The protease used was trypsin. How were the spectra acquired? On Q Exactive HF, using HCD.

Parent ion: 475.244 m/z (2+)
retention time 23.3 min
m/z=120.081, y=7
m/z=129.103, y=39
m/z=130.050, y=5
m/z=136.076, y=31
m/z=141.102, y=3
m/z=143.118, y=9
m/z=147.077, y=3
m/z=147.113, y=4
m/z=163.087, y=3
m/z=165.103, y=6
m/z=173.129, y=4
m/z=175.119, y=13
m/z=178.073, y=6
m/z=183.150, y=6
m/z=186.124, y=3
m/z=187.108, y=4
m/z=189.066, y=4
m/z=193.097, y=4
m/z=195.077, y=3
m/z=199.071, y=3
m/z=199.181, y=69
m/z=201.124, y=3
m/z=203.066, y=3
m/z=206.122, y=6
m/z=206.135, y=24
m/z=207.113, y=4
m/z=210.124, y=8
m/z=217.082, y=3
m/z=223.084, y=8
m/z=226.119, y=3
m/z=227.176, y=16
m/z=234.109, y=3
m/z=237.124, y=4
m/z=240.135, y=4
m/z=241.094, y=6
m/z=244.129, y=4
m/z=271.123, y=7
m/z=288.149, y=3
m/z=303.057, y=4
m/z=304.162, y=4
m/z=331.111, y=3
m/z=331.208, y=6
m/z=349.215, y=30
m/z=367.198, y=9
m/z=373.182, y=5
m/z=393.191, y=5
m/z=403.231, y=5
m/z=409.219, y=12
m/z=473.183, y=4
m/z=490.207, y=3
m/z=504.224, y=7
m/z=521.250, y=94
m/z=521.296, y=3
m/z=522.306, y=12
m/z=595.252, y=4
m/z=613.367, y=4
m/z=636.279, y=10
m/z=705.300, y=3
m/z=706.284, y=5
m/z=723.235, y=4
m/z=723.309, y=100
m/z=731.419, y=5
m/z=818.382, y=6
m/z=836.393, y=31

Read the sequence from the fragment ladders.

For precursor m/z 475.244 and charge 2+: neutral mass 948.473 Da.

y fragments, read from the C-terminus, starting with one water and one proton (19.018):
y1 147.077: +128.059 = Q
y2 234.109: +87.032 = S
y4 521.250: +287.141 = maybe M + R, or T + W; order not shown
y5 636.279: +115.029 = D
y6 723.309: +87.030 = S
y7 836.393: +113.084 = L/I
The gap from the last y ion to the whole peptide (MH+) is 113.09, which corresponds to L/I

Result: LLSD[287.141]SQ, incomplete where a mass is shown. Mass does not tell L from I, so L stands for either.

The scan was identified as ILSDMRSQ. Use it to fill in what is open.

287.141 Da is MR, whose residues add up to 287.142.
The whole peptide comes to 948.470 Da, against 948.473 measured.

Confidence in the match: 99%
Assignments: 147.077 y1; 234.109 y2; 521.250 y4; 636.279 y5; 723.309 y6; 836.393 y7; 227.176 b2; 130.050 y1-17; 217.082 y2-17; 373.182 y3-17; 504.224 y4-17; 705.300 y6-18; 706.284 y6-17; 818.382 y7-18; 199.181 a2; 173.129 int(LS-28); 201.124 int(LS); 203.066 int(SD); 288.149 int(MR); 490.207 int(SDMR)